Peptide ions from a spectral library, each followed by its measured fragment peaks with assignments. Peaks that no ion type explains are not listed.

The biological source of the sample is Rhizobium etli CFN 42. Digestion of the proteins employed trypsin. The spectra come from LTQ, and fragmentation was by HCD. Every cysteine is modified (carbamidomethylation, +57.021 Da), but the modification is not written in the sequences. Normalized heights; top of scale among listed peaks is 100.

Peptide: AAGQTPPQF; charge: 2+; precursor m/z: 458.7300
115.09	57 (a2)
120.08	90 (imm. F)
143.08	75 (b2)
166.09	66 (y1)
277.12	24 (y2-NH3)
391.20	37 (y3)
411.20	21 (b5-H2O)
429.21	36 (b5)
488.25	100 (y4)
Assignment confidence: 95%

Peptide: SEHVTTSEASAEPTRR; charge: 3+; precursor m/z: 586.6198
110.07	17 (imm. H)
175.12	7 (y1)
189.09	6 (a2)
209.14	9 (internal-HV-CO)
217.08	3 (b2)
237.14	10 (internal-HV)
249.10	1 (internal-EH-H2O)
265.16	6 (y4^2+)
267.11	2 (internal-EH)
336.13	11 (b3-H2O)
354.14	38 (b3)
408.72	1 (y7^2+)
425.22	4 (a4)
444.24	9 (y8^2+)
453.21	10 (b4)
508.76	2 (y9^2+)
512.29	5 (y4-NH3)
514.59	61 (y14^3+)
529.32	7 (y4)
552.28	7 (y10^2+)
554.26	2 (b5)
557.61	2 (y15^3+)
580.62	5 (precursor-H2O^3+)
602.80	14 (y11^2+)
637.30	1 (b6-H2O)
641.34	2 (y5-NH3)
644.32	4 (y12-H2O^2+)
653.32	100 (y12^2+)
655.31	2 (b6)
693.85	4 (y13-H2O^2+)
702.86	73 (y13^2+)
712.38	1 (y6-NH3)
762.88	1 (y14-NH3^2+)
771.39	18 (y14^2+)
799.41	2 (y7-NH3)
816.43	1 (y7)
870.44	2 (y8-NH3)
871.38	1 (b8)
887.47	1 (y8)
942.42	1 (b9)
1086.52	1 (y10-NH3)
Assignment confidence: 99%

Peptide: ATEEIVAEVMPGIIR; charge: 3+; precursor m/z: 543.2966
145.10	2 (a2)
155.08	3 (b2-H2O)
171.11	1 (internal-VA)
173.09	3 (b2)
175.12	5 (y1)
201.09	3 (internal-AE)
229.12	1 (internal-EV)
259.09	2 (internal-EE)
268.17	3 (internal-PGI)
278.18	30 (y5^2+)
284.12	2 (b3-H2O)
288.20	2 (y2)
300.16	3 (internal-VAE)
343.71	3 (y6^2+)
360.14	2 (internal-TEE)
372.18	2 (internal-EEI)
401.29	2 (y3)
413.17	2 (b4-H2O)
413.24	1 (internal-EIVA)
431.18	6 (b4)
458.31	12 (y4)
473.22	2 (internal-TEEI)
526.25	3 (b5-H2O)
538.34	4 (y5-NH3)
555.36	100 (y5)
625.32	4 (b6-H2O)
643.33	8 (b6)
686.40	18 (y6)
696.36	3 (b7-H2O)
714.37	7 (b7)
785.47	9 (y7)
815.42	2 (a8)
825.40	6 (b8-H2O)
843.41	15 (b8)
914.52	4 (y8)
924.47	2 (b9-H2O)
942.48	4 (b9)
985.55	5 (y9)
1084.62	2 (y10)
Assignment confidence: 99%

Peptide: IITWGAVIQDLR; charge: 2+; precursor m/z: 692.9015
159.09	10 (imm. W)
175.12	14 (y1)
199.18	43 (a2)
227.18	28 (b2)
284.20	6 (internal-AVI)
288.20	26 (y2)
310.21	8 (b3-H2O)
328.22	15 (b3)
345.16	5 (internal-TWG)
496.29	6 (b4-H2O)
531.29	8 (y4)
644.37	23 (y5)
743.44	24 (y6)
814.48	19 (y7)
871.50	100 (y8)
1057.58	41 (y9)
1158.63	71 (y10)
Assignment confidence: 99%